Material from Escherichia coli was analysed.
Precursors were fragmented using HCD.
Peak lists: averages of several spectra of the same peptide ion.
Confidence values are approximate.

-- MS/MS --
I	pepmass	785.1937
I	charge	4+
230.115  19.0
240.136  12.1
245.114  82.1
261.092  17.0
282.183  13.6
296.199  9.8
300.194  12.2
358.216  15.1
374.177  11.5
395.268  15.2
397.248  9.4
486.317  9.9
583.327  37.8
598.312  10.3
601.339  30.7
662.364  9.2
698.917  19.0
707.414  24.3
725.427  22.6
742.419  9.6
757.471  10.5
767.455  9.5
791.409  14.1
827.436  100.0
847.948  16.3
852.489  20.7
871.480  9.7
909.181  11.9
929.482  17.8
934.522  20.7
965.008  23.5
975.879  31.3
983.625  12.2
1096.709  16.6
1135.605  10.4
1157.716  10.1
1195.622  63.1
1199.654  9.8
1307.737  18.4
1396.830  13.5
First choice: VISIITLKDLIAYLEEKPEMAEHLAAVK (0.99)
Chemical formula: C144H241N33O42S; Calculated monoisotopic mass: 3136.7458 Da; Cleavages seen: 15 of 27; From protein: Orotate phosphoribosyltransferase (pyrE, P0A7E3); Protein positions: 178-205
Peak assignments:
mz,ion
282.18,b3-H2O
300.19,b3
395.27,b4-H2O
598.31,y11^2
662.36,y12^2
767.46,y7
791.41,y14^2
847.95,y15^2
871.48,y23^3
909.18,y24^3
929.48,y16^2
965.01,y17^2
975.88,y26^3
983.63,b9
1096.71,b10
1135.61,y20^2
1195.62,y11
1199.65,y21^2